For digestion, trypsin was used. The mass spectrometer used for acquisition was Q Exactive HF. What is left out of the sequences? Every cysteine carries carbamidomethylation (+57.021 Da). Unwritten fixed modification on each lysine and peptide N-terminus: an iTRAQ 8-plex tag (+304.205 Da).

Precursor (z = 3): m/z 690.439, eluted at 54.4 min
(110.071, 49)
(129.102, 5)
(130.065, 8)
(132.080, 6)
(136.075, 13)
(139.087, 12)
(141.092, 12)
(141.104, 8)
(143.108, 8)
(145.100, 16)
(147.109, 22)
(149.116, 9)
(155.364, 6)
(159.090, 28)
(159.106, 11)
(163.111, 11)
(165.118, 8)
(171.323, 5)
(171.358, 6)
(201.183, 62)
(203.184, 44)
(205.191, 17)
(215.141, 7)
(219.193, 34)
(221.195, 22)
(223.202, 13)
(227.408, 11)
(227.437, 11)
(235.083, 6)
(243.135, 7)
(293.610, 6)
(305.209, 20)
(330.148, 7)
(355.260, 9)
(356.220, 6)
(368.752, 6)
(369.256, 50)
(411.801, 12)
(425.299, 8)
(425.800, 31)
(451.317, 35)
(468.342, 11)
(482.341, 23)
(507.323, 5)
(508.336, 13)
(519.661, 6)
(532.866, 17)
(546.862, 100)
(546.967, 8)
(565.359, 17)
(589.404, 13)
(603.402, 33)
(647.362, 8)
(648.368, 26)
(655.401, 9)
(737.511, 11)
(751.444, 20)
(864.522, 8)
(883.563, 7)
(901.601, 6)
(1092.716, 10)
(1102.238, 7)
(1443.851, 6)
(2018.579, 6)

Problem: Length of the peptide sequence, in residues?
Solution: 9 residues in total.

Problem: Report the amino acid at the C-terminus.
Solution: Lysine, i.e. K.

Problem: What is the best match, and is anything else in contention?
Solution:
* KLLELLWNK (0.90)

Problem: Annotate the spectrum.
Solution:
imm W	159.090
whole tag	305.209
b1(2+)	369.256
b2(2+)	425.800
y1	451.317
b3(2+)	482.341
b4(2+)	546.862
y2	565.359
b5(2+)	603.402
b1	737.511
y3	751.444
y4	864.522
b4	1092.716

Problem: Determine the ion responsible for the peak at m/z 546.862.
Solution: mz=546.862; ion=b4(2+); description=the first 4 residues (KLLE), charge 2+

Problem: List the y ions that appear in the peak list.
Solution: y1, y2, y3 and y4.